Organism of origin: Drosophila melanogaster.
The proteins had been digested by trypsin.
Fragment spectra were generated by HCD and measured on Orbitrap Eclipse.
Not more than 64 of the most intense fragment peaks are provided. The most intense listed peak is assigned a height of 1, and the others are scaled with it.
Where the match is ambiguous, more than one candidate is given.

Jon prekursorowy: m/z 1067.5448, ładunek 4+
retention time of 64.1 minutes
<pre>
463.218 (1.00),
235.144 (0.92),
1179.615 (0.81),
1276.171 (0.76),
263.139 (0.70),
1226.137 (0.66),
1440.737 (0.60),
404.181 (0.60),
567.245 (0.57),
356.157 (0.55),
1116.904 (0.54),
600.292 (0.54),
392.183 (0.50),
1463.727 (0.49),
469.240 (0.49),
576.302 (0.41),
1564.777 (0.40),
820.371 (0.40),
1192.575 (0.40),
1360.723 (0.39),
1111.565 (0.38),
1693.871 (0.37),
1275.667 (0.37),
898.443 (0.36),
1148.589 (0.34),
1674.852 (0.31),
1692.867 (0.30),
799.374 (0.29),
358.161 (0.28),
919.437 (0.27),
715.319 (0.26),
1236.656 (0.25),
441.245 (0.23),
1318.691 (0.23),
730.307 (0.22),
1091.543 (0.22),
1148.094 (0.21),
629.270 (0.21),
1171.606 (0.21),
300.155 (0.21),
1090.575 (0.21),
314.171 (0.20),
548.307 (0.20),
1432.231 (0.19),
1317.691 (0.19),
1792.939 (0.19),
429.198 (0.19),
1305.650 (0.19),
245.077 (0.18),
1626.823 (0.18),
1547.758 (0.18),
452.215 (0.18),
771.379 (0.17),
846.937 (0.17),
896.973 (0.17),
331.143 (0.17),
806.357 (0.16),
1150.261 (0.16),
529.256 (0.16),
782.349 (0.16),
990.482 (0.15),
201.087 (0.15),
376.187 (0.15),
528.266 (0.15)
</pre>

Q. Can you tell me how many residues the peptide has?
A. 39 amino acid residues.

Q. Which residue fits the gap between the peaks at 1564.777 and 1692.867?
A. Gap: 128.090 | Match: lysine (K) | Residue mass: 128.095

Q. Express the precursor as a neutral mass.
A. 4266.150 Da, the result of (m/z minus 1.00728) times 4.

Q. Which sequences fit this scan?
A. YVEAIEDVPSGNIC(cam)GLVGVDQFLVKTGTITTFKDAHNMK, probability 99%

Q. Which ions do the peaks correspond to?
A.
mz,ion
201.087,int(EA)
235.144,a2
245.077,int(ED)
263.139,b2
300.155,int(VEA)
314.171,int(EAI)
331.143,int(IC(cam)G)
356.157,int(PSGN)
358.161,y6++
392.183,b3
429.198,int(AIED)
463.218,b4
469.240,int(PSGNI)
529.256,y4
548.307,a5
576.302,b5
600.292,y5
629.270,int(PSGNIC(cam))
715.319,y6
820.371,b7
846.937,y15++
919.437,b8
990.482,y8
1090.575,y19++
1116.904,y31+++
1148.094,y20++
1148.589,y20++ isotope
1192.575,y10
1226.137,y22++
1275.667,y23++
1276.171,y23++ isotope
1305.650,y11
1360.723,y25++
1432.231,y26-NH3++
1440.737,y26++
1463.727,y13
1547.758,y14-NH3
1564.777,y14
1674.852,y31++
1692.867,y15
1693.871,y15 isotope

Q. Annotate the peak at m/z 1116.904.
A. At m/z 1116.904: y31+++, corresponding to the last 31 residues (PSGNICGLVGVDQFLVKTGTITTFKDAHNMK), charge 3+.